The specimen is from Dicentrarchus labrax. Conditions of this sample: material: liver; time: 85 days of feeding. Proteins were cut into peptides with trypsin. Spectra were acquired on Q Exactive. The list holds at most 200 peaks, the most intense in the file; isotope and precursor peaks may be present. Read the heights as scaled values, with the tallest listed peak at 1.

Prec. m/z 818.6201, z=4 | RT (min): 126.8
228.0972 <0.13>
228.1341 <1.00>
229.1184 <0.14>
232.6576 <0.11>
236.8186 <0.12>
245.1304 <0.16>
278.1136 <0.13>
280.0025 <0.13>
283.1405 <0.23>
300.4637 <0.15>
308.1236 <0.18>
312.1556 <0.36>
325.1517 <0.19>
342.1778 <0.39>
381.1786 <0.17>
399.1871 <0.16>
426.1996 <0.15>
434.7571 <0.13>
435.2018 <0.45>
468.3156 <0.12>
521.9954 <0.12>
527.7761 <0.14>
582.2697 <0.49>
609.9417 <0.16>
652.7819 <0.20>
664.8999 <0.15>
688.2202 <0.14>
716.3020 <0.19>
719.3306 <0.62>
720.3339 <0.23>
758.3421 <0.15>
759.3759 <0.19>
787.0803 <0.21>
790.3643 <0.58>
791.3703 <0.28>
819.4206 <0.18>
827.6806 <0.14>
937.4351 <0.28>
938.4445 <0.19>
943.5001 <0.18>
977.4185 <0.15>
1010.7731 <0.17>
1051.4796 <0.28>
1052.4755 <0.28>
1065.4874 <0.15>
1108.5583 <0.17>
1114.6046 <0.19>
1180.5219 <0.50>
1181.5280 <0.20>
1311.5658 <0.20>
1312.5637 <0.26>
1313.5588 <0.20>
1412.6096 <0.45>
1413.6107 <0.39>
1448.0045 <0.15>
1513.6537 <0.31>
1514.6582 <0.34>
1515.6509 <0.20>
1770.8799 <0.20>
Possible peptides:
1) NINPDVSFETHNYNITTMENFAHFMER 0.90
Modifications: none | Chemical formula: C143H207N39O46S2 | Error: +0.4 ppm | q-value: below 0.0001 | Source protein: Ubiquitin-like modifier-activating enzyme 5 (UBA5, E6ZIY9) | Protein positions: 138-164 | Protein's organism: Dicentrarchus labrax | Precursor neutral mass: 3270.451 Da
Explained peaks:
228.13: b2
719.33: y5
790.36: y6
1180.52: y9
582.27: y4
435.20: y3
1412.61: y11
1413.61: y11 13C
342.18: b3
312.16: int(PDV)
1514.66: b13-NH3
1513.65: y12
1051.48: y8
937.44: y7
791.37: y6 13C
1052.48: y8 13C
1312.56: y10 13C
720.33: y5 13C
1181.53: y9 13C
1311.57: y10
1313.56: y10 13C2
1515.65: b13-NH3 13C
325.15: b3-NH3
938.44: y7 13C
399.19: int(PDVS)
426.20: int(NPDV)
278.11: int(NY)